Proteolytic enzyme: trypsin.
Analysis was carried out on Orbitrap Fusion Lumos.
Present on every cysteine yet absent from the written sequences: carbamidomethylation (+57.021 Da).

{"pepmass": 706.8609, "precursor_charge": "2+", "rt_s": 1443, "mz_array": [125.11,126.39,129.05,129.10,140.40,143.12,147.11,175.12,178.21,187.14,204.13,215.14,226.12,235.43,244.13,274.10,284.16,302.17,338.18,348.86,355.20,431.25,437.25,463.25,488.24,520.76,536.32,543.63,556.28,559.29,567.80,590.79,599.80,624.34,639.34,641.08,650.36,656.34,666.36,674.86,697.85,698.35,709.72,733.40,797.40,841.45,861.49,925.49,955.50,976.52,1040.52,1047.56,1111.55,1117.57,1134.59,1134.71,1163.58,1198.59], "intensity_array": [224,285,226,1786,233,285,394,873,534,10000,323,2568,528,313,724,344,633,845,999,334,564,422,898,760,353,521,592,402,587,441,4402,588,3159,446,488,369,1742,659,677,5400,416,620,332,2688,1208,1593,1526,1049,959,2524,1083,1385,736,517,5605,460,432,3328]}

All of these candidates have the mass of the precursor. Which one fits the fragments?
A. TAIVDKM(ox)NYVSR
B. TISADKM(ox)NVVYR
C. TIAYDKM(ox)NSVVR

B

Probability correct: 99%
Labelled peaks: 175.12 y1, 338.18 y2, 437.25 y3, 536.32 y4, 650.36 y5, 797.40 y6, 925.49 y7, 463.25 y7++, 1040.52 y8, 520.76 y8++, 1111.55 y9, 556.28 y9++, 1198.59 y10, 599.80 y10++, 656.34 y11++, 215.14 b2, 302.17 b3, 488.24 b5, 733.40 y6-CH4SO, 861.49 y7-CH4SO, 431.25 y7-CH4SO++, 976.52 y8-CH4SO, 1047.56 y9-CH4SO, 1134.59 y10-CH4SO, 567.80 y10-CH4SO++, 590.79 y10-H2O++, 624.34 y11-CH4SO++, 284.16 b3-H2O, 355.20 b4-H2O, 187.14 a2, 674.86 parent-CH4SO++, 697.85 parent-H2O++, 698.35 parent-NH3++, 244.13 int DK, 274.10 int SAD